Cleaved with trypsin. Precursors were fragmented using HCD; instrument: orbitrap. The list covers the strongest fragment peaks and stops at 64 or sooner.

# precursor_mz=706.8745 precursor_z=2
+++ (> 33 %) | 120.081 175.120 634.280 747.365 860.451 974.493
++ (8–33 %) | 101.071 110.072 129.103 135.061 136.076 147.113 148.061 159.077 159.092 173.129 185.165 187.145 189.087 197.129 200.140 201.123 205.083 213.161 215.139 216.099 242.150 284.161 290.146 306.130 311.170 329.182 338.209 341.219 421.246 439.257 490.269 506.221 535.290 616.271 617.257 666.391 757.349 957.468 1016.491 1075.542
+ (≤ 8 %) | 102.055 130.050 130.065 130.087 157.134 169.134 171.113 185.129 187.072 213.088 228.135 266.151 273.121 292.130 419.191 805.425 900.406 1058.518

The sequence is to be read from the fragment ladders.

A precursor at m/z 706.8745 with charge 2+ means a neutral mass of 1411.734 Da.

y series (read from the C-terminus; start 19.018, water plus a proton):
y1 175.120: +156.102 = R
y2 290.146: +115.026 = D
y3 419.191: +129.045 = E
y4 506.221: +87.030 = S
y5 634.280: +128.059 = Q
y6 747.365: +113.085 = L/I
y7 860.451: +113.086 = L/I
y8 974.493: +114.042 = N
y9 1075.542: +101.049 = T
Whole peptide (MH+) minus the last y ion: 337.20 = a stretch that the mass alone does not identify

b fragments, read from the N-terminus, starting with one proton (1.007):
b? 338.209: +337.202 = a stretch that the mass alone does not identify
b? 439.257: +101.048 = T
b? 666.391: +227.134 = perhaps A + R, or L/I + N, or Q + V (order unknown)

Reading, N- to C-terminus: <gap 337.202>TNLLQSEDR (unresolved stretches are given as masses). Each L may be isoleucine.

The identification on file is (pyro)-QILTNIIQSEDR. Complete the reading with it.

Gap 337.202 -> (pyro)-QIL (337.200)
Calculated mass 1411.731 Da; observed 1411.734 Da.

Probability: 99%
Annotation: 175.120 is y1 +R, 290.146 is y2 +D, 419.191 is y3 +E, 506.221 is y4 +S, 634.280 is y5 +Q, 747.365 is y6 +I, 860.451 is y7 +I, 974.493 is y8 +N, 1075.542 is y9 +T, 338.209 is b3 +(pyro)-QIL, 439.257 is b4 +T, 666.391 is b6 +NI, 273.121 is y2-NH3, 616.271 is y5-H2O, 617.257 is y5-NH3, 957.468 is y8-NH3, 1058.518 is y9-NH3, 421.246 is b4-H2O, 535.290 is b5-H2O, 197.129 is a2, 187.145 is int(LT-CO), 200.140 is int(NI-CO), 215.139 is int(LT), 216.099 is int(TN), 228.135 is int(NI), 242.150 is int(IQ), 311.170 is int(LTN-H2O), 329.182 is int(LTN), 341.219 is int(NII), 101.071 is imm Q, 102.055 is imm E